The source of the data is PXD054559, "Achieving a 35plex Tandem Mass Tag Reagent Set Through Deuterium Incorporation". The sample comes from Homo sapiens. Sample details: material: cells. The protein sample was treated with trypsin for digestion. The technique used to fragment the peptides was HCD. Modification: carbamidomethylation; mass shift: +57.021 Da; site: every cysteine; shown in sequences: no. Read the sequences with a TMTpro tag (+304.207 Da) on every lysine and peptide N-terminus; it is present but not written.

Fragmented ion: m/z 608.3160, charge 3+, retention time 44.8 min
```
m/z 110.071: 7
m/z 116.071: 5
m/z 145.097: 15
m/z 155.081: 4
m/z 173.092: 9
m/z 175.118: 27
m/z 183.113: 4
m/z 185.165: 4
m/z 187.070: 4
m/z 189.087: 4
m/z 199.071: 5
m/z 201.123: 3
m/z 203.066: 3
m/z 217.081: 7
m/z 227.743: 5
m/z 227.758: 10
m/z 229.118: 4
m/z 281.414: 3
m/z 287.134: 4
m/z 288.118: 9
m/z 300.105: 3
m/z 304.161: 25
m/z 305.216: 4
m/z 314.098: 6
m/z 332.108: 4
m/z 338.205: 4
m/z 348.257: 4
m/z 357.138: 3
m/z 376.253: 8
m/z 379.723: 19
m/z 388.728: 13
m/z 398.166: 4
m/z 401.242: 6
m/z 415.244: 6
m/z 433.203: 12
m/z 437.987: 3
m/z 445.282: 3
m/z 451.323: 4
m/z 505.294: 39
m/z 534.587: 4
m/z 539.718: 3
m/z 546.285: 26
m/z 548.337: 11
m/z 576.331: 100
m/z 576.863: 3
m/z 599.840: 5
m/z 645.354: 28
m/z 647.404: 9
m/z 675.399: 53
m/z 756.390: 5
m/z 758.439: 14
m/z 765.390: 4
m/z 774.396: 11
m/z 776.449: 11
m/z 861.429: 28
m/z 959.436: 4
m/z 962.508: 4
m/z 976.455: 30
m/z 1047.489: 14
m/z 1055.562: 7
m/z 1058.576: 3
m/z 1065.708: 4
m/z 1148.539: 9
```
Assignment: AEAVTADSEVLEER
Reliability: firm
Alternatives: none
Modifications: only the fixed ones
Calculated monoisotopic mass: 1821.9281 Da
Precursor mass error: -1.0 ppm
Backbone bonds with an ion: 13 of 13
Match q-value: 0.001
Measured neutral mass: 1821.926 Da
Order not shown by the fragments: none
Assignments:
175.12 y1
304.16 y2
433.20 y3
546.29 y4
645.35 y5
774.40 y6
861.43 y7
976.46 y8
1047.49 y9
1148.54 y10
376.25 b1
505.29 b2
576.33 b3
675.40 b4
776.45 b5
962.51 b7
287.13 y2-17
756.39 y6-18
959.44 y8-17
758.44 b5-18
348.26 a1
548.34 a3
647.40 a4
145.10 internal TA-28
155.08 internal TA-18
173.09 internal TA
183.11 internal VT-18
187.07 internal AD
189.09 internal SE-28
199.07 internal SE-18
201.12 internal VT
203.07 internal DS
217.08 internal SE
229.12 internal EV
288.12 internal TAD
314.10 internal DSE-18
332.11 internal DSE
305.22 intact tag